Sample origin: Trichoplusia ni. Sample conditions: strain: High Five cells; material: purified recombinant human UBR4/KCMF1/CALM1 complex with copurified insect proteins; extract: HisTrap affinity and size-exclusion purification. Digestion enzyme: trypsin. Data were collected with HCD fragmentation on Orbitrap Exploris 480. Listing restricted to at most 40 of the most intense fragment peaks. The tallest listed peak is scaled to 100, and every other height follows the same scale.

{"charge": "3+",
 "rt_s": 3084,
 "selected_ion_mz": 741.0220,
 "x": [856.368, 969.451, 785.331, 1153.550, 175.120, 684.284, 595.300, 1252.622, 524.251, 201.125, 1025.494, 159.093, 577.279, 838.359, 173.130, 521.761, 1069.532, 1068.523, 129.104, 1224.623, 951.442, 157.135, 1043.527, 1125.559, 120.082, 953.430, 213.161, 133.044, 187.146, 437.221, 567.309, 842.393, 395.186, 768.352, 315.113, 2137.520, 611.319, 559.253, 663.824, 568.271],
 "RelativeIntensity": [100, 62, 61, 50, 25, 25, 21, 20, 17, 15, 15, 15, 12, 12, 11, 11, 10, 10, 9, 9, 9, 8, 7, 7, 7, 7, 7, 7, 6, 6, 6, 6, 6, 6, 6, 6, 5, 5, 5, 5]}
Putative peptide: VTWAHPEFGQVIATC(+57.02)SFDR
Est. probability: 99%
Competing matches: none
PTMs: carbamidomethylation on C15; Formula: C100H145N27O29S; Precursor error: +0.9 ppm; Share of listed intensity explained: 87%; From protein: Nucleoporin SEH1 (LOC113505304, A0A7E5WSG7); Residues: 71-89; Organism: Trichoplusia ni; Neutral mass: 2220.044 Da; Residues whose order the peaks leave open: V1-T2, W3-H5, P6-G9, F17-D18
Fragment assignments:
y1 +R	175.120
y3 +FD	437.221
y4 +S	524.251
y5 +C(+57.02)	684.284
y6 +T	785.331
y7 +A	856.368
y8 +I	969.451
y9 +V	1068.523
b2 +VT	201.125
b5 +WAH	595.300
b9	1025.494
b10 +Q	1153.550
b10++	577.279
b11 +V	1252.622
y7-H2O	838.359
y8-H2O	951.442
b10-H2O++	568.271
a2	173.130
a5	567.309
a10	1125.559
a11	1224.623
internal VI	213.161
internal WAH	395.186
internal PEFGQ	559.253
immonium F	120.082
immonium C(cam)	133.044
immonium W	159.093
y9 M+1	1069.532